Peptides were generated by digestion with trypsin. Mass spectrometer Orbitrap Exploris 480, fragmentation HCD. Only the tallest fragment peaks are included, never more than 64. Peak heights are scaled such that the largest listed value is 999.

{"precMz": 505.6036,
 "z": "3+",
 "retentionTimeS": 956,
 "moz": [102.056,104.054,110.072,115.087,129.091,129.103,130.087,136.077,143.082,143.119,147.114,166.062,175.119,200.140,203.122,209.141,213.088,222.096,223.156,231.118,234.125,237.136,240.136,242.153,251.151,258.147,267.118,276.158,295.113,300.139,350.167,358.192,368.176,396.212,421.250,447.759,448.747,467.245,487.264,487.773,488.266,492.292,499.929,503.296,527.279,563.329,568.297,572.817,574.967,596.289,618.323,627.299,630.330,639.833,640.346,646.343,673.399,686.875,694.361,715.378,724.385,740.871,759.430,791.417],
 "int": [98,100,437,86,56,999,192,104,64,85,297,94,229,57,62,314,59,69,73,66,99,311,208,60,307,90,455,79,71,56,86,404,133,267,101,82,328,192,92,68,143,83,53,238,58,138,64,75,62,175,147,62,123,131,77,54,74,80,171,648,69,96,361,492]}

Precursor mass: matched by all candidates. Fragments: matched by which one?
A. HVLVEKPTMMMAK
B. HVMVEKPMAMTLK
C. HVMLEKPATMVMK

Answer: B

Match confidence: secure
Marked peaks: Imm-E (102.056); Imm-M (104.054); Imm-H (110.072); y1-H2O (129.103); y1-NH3 (130.087); y1 (147.114); a2 (209.141); b4^2 (234.125); b2 (237.136); int PMA (300.139); b3-H2O (350.167); b3 (368.176); y7^2 (396.212); b4 (467.245); y4 (492.292); prec-NH3^3 (499.929); y5 (563.329); a5 (568.297); b5 (596.289); y11^2 (639.833); y6 (694.361); b6 (724.385); y7 (791.417)